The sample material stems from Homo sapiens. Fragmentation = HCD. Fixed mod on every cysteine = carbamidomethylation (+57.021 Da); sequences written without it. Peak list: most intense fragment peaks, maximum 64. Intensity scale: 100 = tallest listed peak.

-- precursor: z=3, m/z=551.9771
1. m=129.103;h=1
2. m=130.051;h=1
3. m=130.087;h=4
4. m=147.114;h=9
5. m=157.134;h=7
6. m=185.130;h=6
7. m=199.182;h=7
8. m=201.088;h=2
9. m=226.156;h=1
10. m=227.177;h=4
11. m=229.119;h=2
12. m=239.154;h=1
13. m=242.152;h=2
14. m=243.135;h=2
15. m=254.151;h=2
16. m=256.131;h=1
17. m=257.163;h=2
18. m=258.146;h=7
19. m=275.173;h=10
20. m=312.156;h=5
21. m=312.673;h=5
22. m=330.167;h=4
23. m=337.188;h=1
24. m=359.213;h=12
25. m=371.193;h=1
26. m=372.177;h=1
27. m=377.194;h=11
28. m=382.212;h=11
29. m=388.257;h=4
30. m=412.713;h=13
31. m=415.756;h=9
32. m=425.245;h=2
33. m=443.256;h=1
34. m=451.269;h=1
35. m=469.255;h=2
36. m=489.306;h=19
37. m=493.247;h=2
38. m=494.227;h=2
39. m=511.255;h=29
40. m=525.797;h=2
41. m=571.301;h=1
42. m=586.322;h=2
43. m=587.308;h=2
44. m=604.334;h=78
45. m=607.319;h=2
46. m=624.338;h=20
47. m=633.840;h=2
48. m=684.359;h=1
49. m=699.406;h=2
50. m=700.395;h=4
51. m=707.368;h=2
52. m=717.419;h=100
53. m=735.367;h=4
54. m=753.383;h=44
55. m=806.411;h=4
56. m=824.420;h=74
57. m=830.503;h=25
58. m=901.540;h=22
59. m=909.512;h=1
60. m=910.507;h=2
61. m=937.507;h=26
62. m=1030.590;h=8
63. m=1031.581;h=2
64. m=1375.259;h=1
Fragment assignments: y1-H2O (129.10), y1-NH3 (130.09), y1 (147.11), int. AL-CO (157.13), int. AL (185.13), int. LI-CO (199.18), int. EA (201.09), a3 (226.16), int. LI (227.18), int. ID (229.12), int. IQ (242.15), int. EL (243.14), b3 (254.15), y2-H2O (257.16), y2-NH3 (258.15), y2 (275.17), int. IDT-H2O (312.16), int. IDT (330.17), y6 2+ (359.21), int. QEL (371.19), int. ELE (372.18), b4 (382.21), y3 (388.26), y7 2+ (415.76), int. LIDT (443.26), y8 2+ (451.27), y4 (489.31), b5-H2O (493.25), b5-NH3 (494.23), b5 (511.26), y5-H2O (586.32), y5-NH3 (587.31), y5 (604.33), b6 (624.34), y6-H2O (699.41), y6-NH3 (700.40), y6 (717.42), b7-H2O (735.37), b7 (753.38), b8-H2O (806.41), b8 (824.42), y7 (830.50), y8 (901.54), a9 (909.51), b9 (937.51), y9 (1030.59)
Matches: {"PGVQELEALIDTIQK": "99%"}
PTMs: none; Chemical formula: C73H124N18O25; Calculated mass: 1652.8985 Da; Share of listed intensity explained: 92%; Bond coverage: 12 of 14; Organism: Homo sapiens; Order not fixed by the main ion series: P1-V3